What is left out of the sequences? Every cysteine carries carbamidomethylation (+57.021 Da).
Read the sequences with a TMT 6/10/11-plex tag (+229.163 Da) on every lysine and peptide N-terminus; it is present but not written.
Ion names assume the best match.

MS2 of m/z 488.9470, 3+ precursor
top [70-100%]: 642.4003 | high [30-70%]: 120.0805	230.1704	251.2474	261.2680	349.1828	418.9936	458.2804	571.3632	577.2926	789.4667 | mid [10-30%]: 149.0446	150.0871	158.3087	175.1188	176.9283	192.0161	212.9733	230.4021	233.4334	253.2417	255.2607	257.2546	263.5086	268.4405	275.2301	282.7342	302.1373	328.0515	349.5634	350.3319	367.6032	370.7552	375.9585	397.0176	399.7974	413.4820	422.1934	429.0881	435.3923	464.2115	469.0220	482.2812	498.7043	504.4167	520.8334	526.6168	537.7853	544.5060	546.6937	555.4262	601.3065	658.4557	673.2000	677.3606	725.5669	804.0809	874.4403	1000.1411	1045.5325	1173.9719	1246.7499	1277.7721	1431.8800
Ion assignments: 175.12 y1 +R, 349.18 y3 +SS, 464.21 y4 +D, 577.29 y5 +I, 458.28 b2 +ID, 571.36 b3 +L, 642.40 b4 +A, 789.47 b5 +F, 120.08 imm(F), 230.17 cleaved tag
Proposed peptides:
  IDLAFVIDSSR (almost certain, 99%)
Chemical formula: C63[13C]4H110N15[15N]O20; Monoisotopic mass: 1463.8187 Da; Precursor error: +0.3 ppm; Backbone bonds with an ion: 8 of 10; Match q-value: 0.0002; Organism: Mytilus galloprovincialis; Residues the ladder does not order: I1-D2

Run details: The sample was prepared from Mytilus galloprovincialis. Conditions of this sample: run type: fraction series; material: gills; mixed conditions: control, solvent control (acetone) and TDCPP 10 µg/L at 7 and 28 days; extract: high pH reversed-phase peptide fraction; fraction: fraction 6. The peptides result from digestion with trypsin. Run on LTQ Orbitrap Elite.